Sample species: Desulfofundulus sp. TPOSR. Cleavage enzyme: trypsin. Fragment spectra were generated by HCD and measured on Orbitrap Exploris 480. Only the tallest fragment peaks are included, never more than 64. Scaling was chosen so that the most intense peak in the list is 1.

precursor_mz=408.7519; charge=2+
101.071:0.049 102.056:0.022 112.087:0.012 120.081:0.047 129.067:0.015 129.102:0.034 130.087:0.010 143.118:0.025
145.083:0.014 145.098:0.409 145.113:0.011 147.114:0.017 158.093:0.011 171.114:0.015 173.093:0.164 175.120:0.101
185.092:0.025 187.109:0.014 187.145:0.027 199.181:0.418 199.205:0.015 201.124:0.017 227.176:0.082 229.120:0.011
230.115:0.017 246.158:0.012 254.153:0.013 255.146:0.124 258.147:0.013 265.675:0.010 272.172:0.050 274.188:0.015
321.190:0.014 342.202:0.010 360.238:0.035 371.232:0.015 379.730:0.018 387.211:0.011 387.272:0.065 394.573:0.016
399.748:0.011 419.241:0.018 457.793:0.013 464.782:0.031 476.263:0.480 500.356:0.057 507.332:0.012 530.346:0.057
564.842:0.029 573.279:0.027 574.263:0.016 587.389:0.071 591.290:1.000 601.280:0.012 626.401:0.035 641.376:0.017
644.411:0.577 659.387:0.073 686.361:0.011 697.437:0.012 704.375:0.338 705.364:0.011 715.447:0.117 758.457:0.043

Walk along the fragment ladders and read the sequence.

Since the precursor at m/z 408.7519 has charge 2+, its neutral mass is 815.489 Da.

Reading from the C-terminal end, the y series starts at water plus a proton (19.018):
y1 175.120: +156.102 = R
y2 274.188: +99.068 = V
y3 387.272: +113.084 = L/I
y4 500.356: +113.084 = L/I
y5 587.389: +87.033 = S
y6 644.411: +57.022 = G
y7 715.447: +71.036 = A
Delta mass, final y ion to intact peptide (MH+): 101.05 = T

The b-ion series, read from the N-terminus, with a start of 1.007 (one proton):
b2 173.093: +172.086 = a gap that may be A + T (this step gives no order)
b3 230.115: +57.022 = G

Peptide: TAGSILVR | calculated mass: 815.487 Da. The mass differences alone cannot distinguish L from I.

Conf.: 99%
Peak identities: 175.120 y_1, 274.188 y_2, 387.272 y_3, 500.356 y_4, 587.389 y_5, 644.411 y_6, 715.447 y_7, 173.093 b_2, 230.115 b_3, 158.093 y_1-NH3, 626.401 y_6-H2O, 697.437 y_7-H2O, 145.098 a_2, 399.748 p-H2O++, 258.147 internal GSI, 371.232 internal GSIL, 112.087 Imm-R-NH3